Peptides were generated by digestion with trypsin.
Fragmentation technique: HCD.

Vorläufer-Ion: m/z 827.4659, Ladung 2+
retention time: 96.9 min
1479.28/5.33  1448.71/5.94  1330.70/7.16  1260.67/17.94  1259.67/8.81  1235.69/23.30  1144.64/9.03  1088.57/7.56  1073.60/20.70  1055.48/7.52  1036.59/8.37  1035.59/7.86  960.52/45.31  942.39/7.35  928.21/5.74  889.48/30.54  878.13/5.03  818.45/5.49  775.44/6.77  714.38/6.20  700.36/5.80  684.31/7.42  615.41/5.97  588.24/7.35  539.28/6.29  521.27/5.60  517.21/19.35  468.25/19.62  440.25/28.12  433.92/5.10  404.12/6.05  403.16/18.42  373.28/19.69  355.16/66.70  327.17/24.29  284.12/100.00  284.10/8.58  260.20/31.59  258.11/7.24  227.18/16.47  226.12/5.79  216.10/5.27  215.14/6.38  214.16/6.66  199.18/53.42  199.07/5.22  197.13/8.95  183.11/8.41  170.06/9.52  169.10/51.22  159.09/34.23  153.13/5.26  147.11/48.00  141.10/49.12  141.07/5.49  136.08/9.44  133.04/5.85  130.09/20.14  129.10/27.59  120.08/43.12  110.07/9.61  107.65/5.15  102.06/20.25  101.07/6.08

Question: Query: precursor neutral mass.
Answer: The value is 1652.917 Da, the product of (m/z − 1.00728) and 2.

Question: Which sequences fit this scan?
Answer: LLPADALANC(cam)ELLLK [99%]

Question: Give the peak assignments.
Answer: 102.06 is imm. E, 129.10 is y1-H2O, 130.09 is y1-NH3, 133.04 is imm. C(cam), 147.11 is y1, 199.18 is a2, 227.18 is b2, 258.11 is internal ADA, 260.20 is y2, 284.12 is internal PAD, 355.16 is internal PADA, 373.28 is y3, 403.16 is internal C(cam)EL, 404.12 is internal NC(cam)E, 468.25 is internal PADAL, 517.21 is internal NC(cam)EL, 539.28 is internal PADALA, 615.41 is y5, 714.38 is y13²⁺, 775.44 is y6, 818.45 is p-H2O²⁺, 889.48 is y7, 960.52 is y8, 1073.60 is y9, 1144.64 is y10, 1259.67 is y11, 1330.70 is y12

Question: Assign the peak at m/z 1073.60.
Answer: At m/z 1073.60 the ion is y9, which denotes the last 9 residues (LANCELLLK), charge 1+.

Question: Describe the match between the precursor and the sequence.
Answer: Calculated m/z 827.4658 implies an error of +0.1 ppm.